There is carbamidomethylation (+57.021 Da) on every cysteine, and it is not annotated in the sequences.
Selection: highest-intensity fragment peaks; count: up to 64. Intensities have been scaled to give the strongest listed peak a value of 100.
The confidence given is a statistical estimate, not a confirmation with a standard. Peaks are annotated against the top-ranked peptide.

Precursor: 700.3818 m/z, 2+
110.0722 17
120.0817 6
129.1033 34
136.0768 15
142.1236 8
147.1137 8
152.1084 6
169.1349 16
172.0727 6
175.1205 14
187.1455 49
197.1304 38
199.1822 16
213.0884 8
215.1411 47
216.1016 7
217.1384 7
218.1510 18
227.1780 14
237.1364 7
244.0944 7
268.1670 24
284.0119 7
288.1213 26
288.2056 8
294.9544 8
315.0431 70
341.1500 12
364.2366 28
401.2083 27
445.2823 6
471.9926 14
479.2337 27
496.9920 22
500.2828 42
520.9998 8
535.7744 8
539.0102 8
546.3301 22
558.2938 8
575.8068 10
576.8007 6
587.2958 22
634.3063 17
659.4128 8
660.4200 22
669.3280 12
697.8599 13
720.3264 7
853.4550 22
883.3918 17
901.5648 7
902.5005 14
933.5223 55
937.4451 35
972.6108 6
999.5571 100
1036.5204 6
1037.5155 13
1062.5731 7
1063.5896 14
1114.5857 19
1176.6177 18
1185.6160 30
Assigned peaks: 147.1137 -> y1; 218.1510 -> y2; 445.2823 -> y4; 546.3301 -> y5; 659.4128 -> y6; 902.5005 -> y8; 999.5571 -> y9; 500.2828 -> y9++; 1114.5857 -> y10; 1185.6160 -> y11; 215.1411 -> b2; 401.2083 -> b4; 129.1033 -> y1-H2O; 197.1304 -> b2-H2O; 268.1670 -> b3-H2O; 187.1455 -> a2; 213.0884 -> int(DP); 216.1016 -> int(TN); 244.0944 -> int(DQ); 288.1213 -> int(TAD); 341.1500 -> int(PDQ); 669.3280 -> int(PDQITN)
Candidates:
1. LTADPDQITNIAK (99%)
Molecular formula: C60H102N16O22
Error: +9.7 ppm
Share of listed intensity explained: 46%
Protein match: N-acetylglucosamine-6-sulfatase (GNS, P15586)
Species: Homo sapiens
Observed mass: 1398.749 Da
Stretches of unproven order: L1-T2, D6-Q7, N10-I11

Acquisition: The sample comes from Homo sapiens. Tandem mass spectra were obtained by HCD.